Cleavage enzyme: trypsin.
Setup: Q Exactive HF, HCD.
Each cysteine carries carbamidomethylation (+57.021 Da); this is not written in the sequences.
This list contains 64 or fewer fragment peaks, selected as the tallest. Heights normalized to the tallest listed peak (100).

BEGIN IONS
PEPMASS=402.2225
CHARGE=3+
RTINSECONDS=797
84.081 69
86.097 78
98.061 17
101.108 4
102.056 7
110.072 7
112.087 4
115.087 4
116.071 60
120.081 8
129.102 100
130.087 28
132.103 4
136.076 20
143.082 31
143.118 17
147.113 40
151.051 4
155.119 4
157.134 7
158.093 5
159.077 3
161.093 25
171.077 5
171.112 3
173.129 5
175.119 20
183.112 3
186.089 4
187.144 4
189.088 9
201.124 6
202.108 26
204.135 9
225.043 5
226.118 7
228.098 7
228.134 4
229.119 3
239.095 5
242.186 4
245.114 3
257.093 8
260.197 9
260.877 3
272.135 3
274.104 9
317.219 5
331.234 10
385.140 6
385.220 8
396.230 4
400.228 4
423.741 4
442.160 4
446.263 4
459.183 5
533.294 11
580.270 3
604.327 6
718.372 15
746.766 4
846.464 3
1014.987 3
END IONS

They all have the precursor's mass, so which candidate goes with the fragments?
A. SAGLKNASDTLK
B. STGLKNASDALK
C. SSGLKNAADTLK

The answer is B. b and y ions that find a matching peak: 3 for A, 10 for B and 2 for C.

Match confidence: 0.99
Peak annotations: 84.08 (imm. K-NH3), 86.10 (imm. L/I), 101.11 (imm. K), 129.10 (y1-H2O), 130.09 (y1-NH3), 147.11 (y1), 161.09 (a2), 171.08 (b2-H2O), 189.09 (b2), 228.10 (b3-H2O), 242.19 (y2-H2O), 260.20 (y2), 274.10 (internal ASD), 331.23 (y3), 423.74 (y8²⁺), 446.26 (y4), 533.29 (y5), 604.33 (y6), 718.37 (y7), 846.46 (y8)